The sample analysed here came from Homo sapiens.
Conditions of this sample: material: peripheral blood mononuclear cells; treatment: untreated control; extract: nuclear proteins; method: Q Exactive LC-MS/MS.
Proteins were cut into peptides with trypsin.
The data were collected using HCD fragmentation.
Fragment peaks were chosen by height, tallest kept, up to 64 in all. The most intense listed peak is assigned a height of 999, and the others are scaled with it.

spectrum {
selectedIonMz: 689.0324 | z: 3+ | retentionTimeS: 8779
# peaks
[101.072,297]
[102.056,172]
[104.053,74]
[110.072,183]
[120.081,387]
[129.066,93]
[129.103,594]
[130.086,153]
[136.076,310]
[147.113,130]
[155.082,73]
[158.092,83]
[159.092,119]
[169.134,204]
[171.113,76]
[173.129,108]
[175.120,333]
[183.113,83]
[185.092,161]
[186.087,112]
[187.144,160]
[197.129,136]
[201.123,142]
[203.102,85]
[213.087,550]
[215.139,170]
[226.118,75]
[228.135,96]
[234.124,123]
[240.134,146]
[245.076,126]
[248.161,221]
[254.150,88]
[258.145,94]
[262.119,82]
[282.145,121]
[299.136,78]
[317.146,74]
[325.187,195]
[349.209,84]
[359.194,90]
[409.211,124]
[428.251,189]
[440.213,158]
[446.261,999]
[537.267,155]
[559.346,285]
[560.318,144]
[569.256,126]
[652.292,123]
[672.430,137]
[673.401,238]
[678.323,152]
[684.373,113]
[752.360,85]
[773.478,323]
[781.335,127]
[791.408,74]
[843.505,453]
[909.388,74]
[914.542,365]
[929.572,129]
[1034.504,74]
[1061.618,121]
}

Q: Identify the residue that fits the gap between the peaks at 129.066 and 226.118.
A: Gap: 97.052 | Match: proline (P) | Residue mass: 97.053

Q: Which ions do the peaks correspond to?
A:
- 147.113: y1
- 248.161: y2
- 349.209: y3
- 446.261: y4
- 559.346: y5
- 672.430: y6
- 773.478: y7
- 929.572: y9
- 129.066: b2
- 226.118: b3
- 537.267: b6
- 909.388: b9
- 129.103: y1-18
- 130.086: y1-17
- 428.251: y4-18
- 101.072: a2
- 240.134: internal-GVT-18
- 258.145: internal-GVT
- 325.187: internal-PVQ
- 409.211: internal-PDPV
- 440.213: internal-DPVQ
- 569.256: internal-PVQDE
- 652.292: internal-PDPVQD
- 102.056: Imm-E

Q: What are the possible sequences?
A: GAPDPVQDEVQGVTLLPTTK
Confidence in the match: 0.99

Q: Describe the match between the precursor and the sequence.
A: Calculated m/z: 689.0319; error: +0.7 ppm.

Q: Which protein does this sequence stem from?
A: Signal-induced proliferation-associated protein 1 (SIPA1, Q96FS4), residues 786 to 805.